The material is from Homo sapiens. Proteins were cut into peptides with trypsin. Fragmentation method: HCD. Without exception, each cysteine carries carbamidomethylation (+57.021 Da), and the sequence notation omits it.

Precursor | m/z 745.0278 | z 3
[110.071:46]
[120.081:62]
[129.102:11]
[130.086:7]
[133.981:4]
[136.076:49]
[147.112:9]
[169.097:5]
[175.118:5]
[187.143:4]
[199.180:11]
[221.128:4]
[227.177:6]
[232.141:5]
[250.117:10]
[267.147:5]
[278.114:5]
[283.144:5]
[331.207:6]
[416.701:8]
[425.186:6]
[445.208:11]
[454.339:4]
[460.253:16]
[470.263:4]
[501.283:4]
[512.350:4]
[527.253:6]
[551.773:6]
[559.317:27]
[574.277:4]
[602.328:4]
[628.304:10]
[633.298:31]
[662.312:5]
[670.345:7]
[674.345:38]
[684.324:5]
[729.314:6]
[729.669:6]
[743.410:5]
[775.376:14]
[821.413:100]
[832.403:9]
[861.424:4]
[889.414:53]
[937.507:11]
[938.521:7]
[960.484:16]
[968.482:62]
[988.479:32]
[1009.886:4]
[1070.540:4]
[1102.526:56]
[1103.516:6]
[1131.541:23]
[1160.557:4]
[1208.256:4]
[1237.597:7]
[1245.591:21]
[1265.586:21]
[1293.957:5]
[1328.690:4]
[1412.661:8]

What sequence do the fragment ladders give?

The neutral mass is 2232.062 Da for the 3+ precursor at m/z 745.0278.

y ions read from the C-terminal end; the starting point is water plus a proton (19.018):
y1 175.118: +156.100 = R
y2 232.141: +57.023 = G
y3 331.207: +99.066 = V
y4 460.253: +129.046 = E
y5 559.317: +99.064 = V
y6 674.345: +115.028 = D
y7 821.413: +147.068 = F
y8 968.482: +147.069 = F
y9 1131.541: +163.059 = Y
y10 1245.591: +114.050 = N
Difference between MH+ and the last y ion: 987.48 = a gap that this step does not resolve

b ladder, read from the N-terminal end, beginning with a proton (1.007):
b 527.253: +526.246 = a gap that this step does not resolve
b 628.304: +101.051 = T
b 775.376: +147.072 = F
b 832.403: +57.027 = G
b 889.414: +57.011 = G
b 988.479: +99.065 = V
b 1102.526: +114.047 = N
b 1265.586: +163.060 = Y
b 1412.661: +147.075 = F

Sequence with mass gaps: [526.246 Da]TFGGVNYFFDVEVGR.

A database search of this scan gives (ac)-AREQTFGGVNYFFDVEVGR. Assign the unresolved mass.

526.246 Da is (ac)-AREQ, whose residues add up to 526.250.
The peptide's calculated mass is 2232.060 Da.

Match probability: 0.99
Labelled peaks:
* 175.118 = y1
* 232.141 = y2
* 331.207 = y3
* 460.253 = y4
* 559.317 = y5
* 674.345 = y6
* 821.413 = y7
* 968.482 = y8
* 1131.541 = y9
* 1245.591 = y10
* 527.253 = b4
* 628.304 = b5
* 775.376 = b6
* 832.403 = b7
* 416.701 = b7^2
* 889.414 = b8
* 445.208 = b8^2
* 988.479 = b9
* 1102.526 = b10
* 551.773 = b10^2
* 1265.586 = b11
* 633.298 = b11^2
* 1412.661 = b12
* 861.424 = a8
* 960.484 = a9
* 1237.597 = a11
* 250.117 = int NY-28
* 278.114 = int NY
* 120.081 = immonium F
* 136.076 = immonium Y